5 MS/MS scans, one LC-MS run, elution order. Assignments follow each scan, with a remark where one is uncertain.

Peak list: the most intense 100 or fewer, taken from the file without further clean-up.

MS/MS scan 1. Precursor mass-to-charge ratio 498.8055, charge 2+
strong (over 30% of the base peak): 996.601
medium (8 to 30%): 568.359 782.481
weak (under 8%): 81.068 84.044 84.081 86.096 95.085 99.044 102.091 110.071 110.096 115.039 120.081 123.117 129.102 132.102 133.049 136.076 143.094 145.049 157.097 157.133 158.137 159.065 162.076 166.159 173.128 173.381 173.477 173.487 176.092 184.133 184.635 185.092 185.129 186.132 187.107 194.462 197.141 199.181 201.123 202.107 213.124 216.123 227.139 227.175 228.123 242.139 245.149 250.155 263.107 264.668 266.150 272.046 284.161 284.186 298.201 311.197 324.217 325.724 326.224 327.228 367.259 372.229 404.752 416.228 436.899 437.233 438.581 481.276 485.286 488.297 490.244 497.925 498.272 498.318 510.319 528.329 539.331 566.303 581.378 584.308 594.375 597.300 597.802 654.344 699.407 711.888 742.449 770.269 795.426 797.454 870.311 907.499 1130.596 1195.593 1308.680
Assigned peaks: none
Putative peptide: none found

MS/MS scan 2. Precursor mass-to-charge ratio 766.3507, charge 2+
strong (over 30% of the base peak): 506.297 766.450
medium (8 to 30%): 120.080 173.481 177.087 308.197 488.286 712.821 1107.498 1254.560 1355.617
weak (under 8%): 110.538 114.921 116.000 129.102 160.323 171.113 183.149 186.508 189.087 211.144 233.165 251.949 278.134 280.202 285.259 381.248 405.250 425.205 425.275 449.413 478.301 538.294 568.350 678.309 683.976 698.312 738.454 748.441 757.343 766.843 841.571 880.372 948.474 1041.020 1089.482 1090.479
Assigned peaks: b11 at 1107.498 | immonium F at 120.080 | b13 at 1355.617 | b12 at 1254.560 | y2 at 177.087 | b11-H2O at 1089.482 | parent-H2O++ at 757.343 | y4 at 425.205 | y3 at 278.134 | b9 at 880.372 | y5 at 538.294 | a2 at 129.102 | b11-H2O isotope at 1090.479
Putative peptide: GVFGTDSSENIFTSA
Certainty: very likely
Molecular formula: C66H98N16O26

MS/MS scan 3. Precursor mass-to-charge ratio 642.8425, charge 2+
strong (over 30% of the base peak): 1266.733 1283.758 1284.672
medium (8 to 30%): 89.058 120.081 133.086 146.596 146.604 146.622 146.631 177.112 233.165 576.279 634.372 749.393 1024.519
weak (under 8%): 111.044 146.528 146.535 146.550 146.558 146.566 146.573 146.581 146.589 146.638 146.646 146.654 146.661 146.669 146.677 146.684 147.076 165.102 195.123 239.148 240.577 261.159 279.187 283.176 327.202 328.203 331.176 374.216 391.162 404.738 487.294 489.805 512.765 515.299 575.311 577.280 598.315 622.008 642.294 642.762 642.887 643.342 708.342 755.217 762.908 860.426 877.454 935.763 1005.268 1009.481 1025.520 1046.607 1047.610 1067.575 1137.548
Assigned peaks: none
Putative peptide: no peptide assigned

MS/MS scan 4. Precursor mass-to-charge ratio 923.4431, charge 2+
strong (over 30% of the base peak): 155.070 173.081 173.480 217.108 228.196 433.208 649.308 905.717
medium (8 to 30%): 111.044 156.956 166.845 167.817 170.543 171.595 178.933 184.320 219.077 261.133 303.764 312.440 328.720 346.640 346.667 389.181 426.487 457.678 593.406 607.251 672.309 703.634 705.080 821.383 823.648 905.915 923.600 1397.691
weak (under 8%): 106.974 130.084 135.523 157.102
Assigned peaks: none
Putative peptide: unknown

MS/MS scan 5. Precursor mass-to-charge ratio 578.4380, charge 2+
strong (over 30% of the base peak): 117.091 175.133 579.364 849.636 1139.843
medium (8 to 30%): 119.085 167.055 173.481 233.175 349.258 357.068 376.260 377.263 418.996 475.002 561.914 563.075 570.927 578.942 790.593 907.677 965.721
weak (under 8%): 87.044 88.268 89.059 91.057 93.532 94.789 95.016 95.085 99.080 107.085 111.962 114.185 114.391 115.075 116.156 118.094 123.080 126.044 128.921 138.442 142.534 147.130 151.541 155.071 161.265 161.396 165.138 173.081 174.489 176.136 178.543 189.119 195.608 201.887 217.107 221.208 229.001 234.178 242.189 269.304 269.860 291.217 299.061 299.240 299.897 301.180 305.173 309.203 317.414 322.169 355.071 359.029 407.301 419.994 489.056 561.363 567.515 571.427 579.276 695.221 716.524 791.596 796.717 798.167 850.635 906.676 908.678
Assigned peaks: none
Putative peptide: no reliable match

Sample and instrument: The sample was obtained from Homo sapiens. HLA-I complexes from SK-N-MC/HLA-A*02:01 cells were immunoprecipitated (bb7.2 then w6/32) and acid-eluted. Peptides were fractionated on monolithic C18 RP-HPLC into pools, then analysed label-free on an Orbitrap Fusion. Sample details: run type: fraction series; strain: SK-N-MC expressing HLA-A*02:01; material: cells; health: Ewing sarcoma; treatment: untreated; extract: HLA class I peptides (bb7.2 immunoprecipitation); fraction: 7. Which protease was used? None; the peptides were measured undigested. Recorded on Orbitrap Fusion.